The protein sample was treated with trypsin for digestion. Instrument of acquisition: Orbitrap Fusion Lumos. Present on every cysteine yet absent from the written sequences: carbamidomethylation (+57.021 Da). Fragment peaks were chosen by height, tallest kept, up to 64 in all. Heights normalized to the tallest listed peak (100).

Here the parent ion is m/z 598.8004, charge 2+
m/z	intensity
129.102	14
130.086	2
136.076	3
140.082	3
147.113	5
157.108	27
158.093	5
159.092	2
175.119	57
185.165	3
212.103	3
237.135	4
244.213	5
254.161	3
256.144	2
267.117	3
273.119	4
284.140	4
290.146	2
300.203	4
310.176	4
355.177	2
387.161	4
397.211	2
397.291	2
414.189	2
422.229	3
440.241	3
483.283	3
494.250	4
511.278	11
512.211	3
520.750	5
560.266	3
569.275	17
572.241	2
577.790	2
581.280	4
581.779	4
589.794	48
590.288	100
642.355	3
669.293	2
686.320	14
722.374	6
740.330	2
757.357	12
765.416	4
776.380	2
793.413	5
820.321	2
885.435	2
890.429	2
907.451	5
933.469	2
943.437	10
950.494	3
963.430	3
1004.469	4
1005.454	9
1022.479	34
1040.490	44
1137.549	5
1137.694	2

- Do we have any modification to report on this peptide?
  No, none to report.

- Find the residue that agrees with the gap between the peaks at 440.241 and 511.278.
  The interval measures 71.037 and matches alanine (A), residue mass 71.037.

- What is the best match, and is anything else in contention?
  1. RPWAPNANDR 99%

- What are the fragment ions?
  157.108	y1-H2O
158.093	y1-NH3
159.092	W immonium
175.119	y1
212.103	internal-PN
237.135	b2-NH3
254.161	b2
256.144	internal-PW-CO
273.119	y2-NH3
284.140	internal-PW
290.146	y2
355.177	internal-PWA
387.161	y3-NH3
397.211	b7^2
422.229	b3-H2O
440.241	b3
483.283	a4
494.250	b4-NH3
511.278	b4
512.211	internal-PNAND
520.750	y9^2
572.241	y5-NH3
589.794	parent-H2O^2
590.288	parent-NH3^2
669.293	y6-NH3
686.320	y6
722.374	b6
740.330	y7-NH3
757.357	y7
765.416	a7
776.380	b7-NH3
793.413	b7
890.429	b8-NH3
907.451	b8
943.437	y8
1004.469	b9-H2O
1005.454	b9-NH3
1022.479	b9
1040.490	y9